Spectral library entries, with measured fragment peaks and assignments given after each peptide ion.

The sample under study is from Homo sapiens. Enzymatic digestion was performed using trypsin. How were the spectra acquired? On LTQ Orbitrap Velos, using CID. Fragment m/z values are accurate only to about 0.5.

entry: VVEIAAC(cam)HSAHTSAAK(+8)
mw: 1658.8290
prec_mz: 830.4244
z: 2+
• 328.33 → 10 = b3
• 384.35 → 11 = y4
• 464.31 → 6
• 484.42 → 6
• 512.38 → 6 = b5
• 574.33 → 8
• 580.95 → 11
• 583.68 → 6
• 610.51 → 6
• 622.30 → 19 = y6
• 629.84 → 11
• 635.90 → 6
• 638.99 → 14
• 645.57 → 6
• 657.60 → 9
• 665.32 → 11
• 667.01 → 7 = y13(2+)
• 674.09 → 13
• 677.46 → 6
• 693.31 → 14 = y7
• 700.08 → 7
• 703.36 → 6
• 704.18 → 12
• 709.39 → 18
• 714.47 → 6
• 717.91 → 10
• 722.16 → 20
• 725.62 → 7
• 729.45 → 7
• 731.12 → 7
• 731.81 → 8
• 733.48 → 7
• 736.60 → 15
• 743.30 → 7 = b7
• 744.35 → 18
• 745.47 → 16
• 746.57 → 9
• 749.57 → 8
• 751.20 → 12
• 753.35 → 31 = b15(2+)
• 754.39 → 8
• 755.75 → 11
• 756.52 → 7
• 757.19 → 60
• 761.74 → 9
• 762.53 → 21
• 763.36 → 11
• 768.94 → 12
• 771.45 → 11
• 776.63 → 7
• 777.65 → 100
• 778.47 → 43
• 779.43 → 8
• 780.26 → 29 = y8
• 781.30 → 20
• 786.05 → 17
• 789.23 → 21
• 790.31 → 8
• 791.43 → 8
• 793.86 → 8
• 794.73 → 10
• 795.70 → 8
• 796.36 → 8
• 797.33 → 7
• 798.81 → 11
• 801.26 → 6
• 802.22 → 8
• 803.38 → 6
• 860.03 → 17
• 878.59 → 10
• 881.47 → 13
• 899.36 → 8 = y9-H2O
• 917.34 → 19 = y9
• 918.58 → 15
• 923.25 → 8
• 967.37 → 10 = b9
• 979.09 → 7
• 995.40 → 7
• 1029.72 → 12
• 1038.35 → 8 = b10
• 1039.42 → 6 = b10 13C
• 1059.21 → 14
• 1066.45 → 8
• 1077.50 → 31 = y10
• 1078.51 → 13 = y10 13C
• 1079.51 → 10
• 1134.08 → 7
• 1138.17 → 11
• 1148.55 → 21 = y11
• 1149.49 → 11 = y11 13C
• 1150.51 → 10
• 1153.43 → 7
• 1176.58 → 6
• 1201.55 → 6 = y12-H2O
• 1219.49 → 24 = y12
• 1220.58 → 13 = y12 13C
• 1239.20 → 7
• 1332.65 → 6 = y13
• 1346.50 → 6
• 1368.06 → 6
Chance of being right: 99%

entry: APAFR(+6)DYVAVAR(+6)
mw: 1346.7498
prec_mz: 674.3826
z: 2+
• 334.24 → 17
• 422.34 → 24 = y4
• 428.95 → 23
• 449.43 → 18
• 461.30 → 26
• 481.25 → 24 = y8(2+)
• 483.07 → 22
• 485.29 → 37
• 499.20 → 15
• 504.29 → 18 = y5-NH3
• 521.28 → 30 = y5
• 540.39 → 16
• 542.32 → 17
• 543.23 → 16
• 549.29 → 30 = b5
• 554.57 → 24
• 561.34 → 19
• 567.31 → 100
• 571.27 → 16
• 581.87 → 20
• 591.23 → 18
• 592.16 → 28
• 596.19 → 20
• 598.73 → 22
• 602.09 → 59
• 603.53 → 16
• 610.12 → 20
• 611.22 → 18
• 612.37 → 19
• 614.71 → 16
• 617.42 → 28
• 619.65 → 20
• 620.56 → 45
• 621.60 → 31
• 623.38 → 17
• 625.38 → 16
• 629.49 → 35
• 630.45 → 51
• 631.34 → 17
• 633.45 → 23
• 634.66 → 17
• 635.68 → 31
• 637.18 → 30
• 638.15 → 24
• 639.21 → 74
• 640.26 → 52
• 641.61 → 24
• 642.53 → 41
• 643.56 → 22
• 644.55 → 19
• 646.36 → 19
• 647.60 → 100
• 684.37 → 73 = y6
• 685.34 → 30 = y6 13C
• 686.17 → 17
• 689.32 → 16
• 690.28 → 21
• 691.24 → 15
• 692.52 → 16
• 733.89 → 19
• 735.08 → 23
• 745.68 → 22
• 753.05 → 17
• 756.33 → 17
• 758.29 → 15
• 776.38 → 28
• 782.47 → 17
• 787.28 → 16
• 795.70 → 29
• 798.38 → 21
• 799.37 → 99 = y7
• 800.43 → 36 = y7 13C
• 809.83 → 16
• 810.90 → 21
• 816.22 → 19
• 822.12 → 24
• 827.45 → 16 = b7
• 828.55 → 21
• 829.50 → 26
• 839.36 → 17
• 847.36 → 23
• 864.58 → 17
• 918.31 → 16
• 926.48 → 24 = b8
• 927.47 → 18
• 928.49 → 24
• 944.23 → 17
• 986.34 → 20
• 987.40 → 17
• 997.42 → 36 = b9
• 998.40 → 27 = b9 13C
• 1047.55 → 19
• 1068.51 → 22
• 1091.48 → 38
• 1096.57 → 32 = b10
• 1139.50 → 18
• 1162.64 → 17
• 1163.54 → 28
• 1167.49 → 44 = b11
• 1168.62 → 17 = b11 13C
Chance of being right: 99%

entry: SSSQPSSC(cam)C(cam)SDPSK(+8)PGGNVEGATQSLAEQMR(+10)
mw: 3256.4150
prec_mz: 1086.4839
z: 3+
• 444.33 → 5
• 644.34 → 11 = y5
• 708.40 → 3
• 746.49 → 5
• 757.35 → 7 = y6
• 758.34 → 4
• 759.32 → 4
• 776.21 → 4
• 794.22 → 23
• 795.21 → 16
• 796.26 → 3
• 797.24 → 8
• 821.09 → 4
• 844.38 → 13 = y7
• 845.42 → 9
• 849.45 → 5
• 863.11 → 4
• 869.55 → 9
• 877.61 → 23
• 878.58 → 19
• 879.55 → 11
• 898.29 → 4
• 905.30 → 5
• 946.14 → 12 = y18(2+)
• 947.01 → 13
• 950.54 → 7
• 951.36 → 6
• 952.40 → 8
• 955.31 → 7
• 956.61 → 41 = y27(3+)
• 957.48 → 28
• 972.39 → 11 = y8
• 973.41 → 8 = y8 13C
• 994.53 → 7
• 1002.52 → 3
• 1004.63 → 3
• 1009.74 → 4
• 1020.80 → 9
• 1025.50 → 4
• 1028.79 → 8
• 1029.59 → 11
• 1030.61 → 5
• 1033.78 → 4
• 1037.19 → 6
• 1038.12 → 65 = y20(2+)
• 1039.04 → 35
• 1040.05 → 16
• 1043.16 → 6
• 1049.11 → 4
• 1053.46 → 4
• 1090.11 → 4
• 1114.44 → 10
• 1115.42 → 6
• 1130.48 → 5
• 1139.28 → 6
• 1144.41 → 3 = y10
• 1145.52 → 3
• 1147.24 → 7
• 1165.37 → 3 = b11-H2O
• 1183.12 → 15
• 1184.36 → 11
• 1185.16 → 4
• 1186.39 → 6
• 1187.26 → 6
• 1200.55 → 3
• 1201.51 → 18 = y11
• 1202.55 → 16 = y11 13C
• 1203.64 → 11
• 1206.50 → 4
• 1219.08 → 10 = y23(2+)
• 1220.85 → 5
• 1280.95 → 3
• 1291.05 → 3
• 1299.17 → 12 = y24(2+)
• 1300.12 → 12
• 1326.59 → 4
• 1330.53 → 14 = y12
• 1331.57 → 18
• 1332.46 → 4
• 1334.67 → 6
• 1342.63 → 16 = y25(2+)
• 1343.54 → 15
• 1344.81 → 4
• 1376.75 → 5
• 1377.72 → 6
• 1386.81 → 7
• 1387.63 → 8
• 1391.10 → 4
• 1426.20 → 13
• 1427.03 → 8
• 1430.61 → 4
• 1434.71 → 98 = y27(2+)
• 1435.60 → 100
• 1436.67 → 29
• 1503.46 → 10 = b14
• 1504.43 → 8 = b14 13C
• 1541.81 → 3
• 1754.74 → 13 = y17
• 1755.75 → 13 = y17 13C
• 1756.68 → 5
Chance of being right: 99%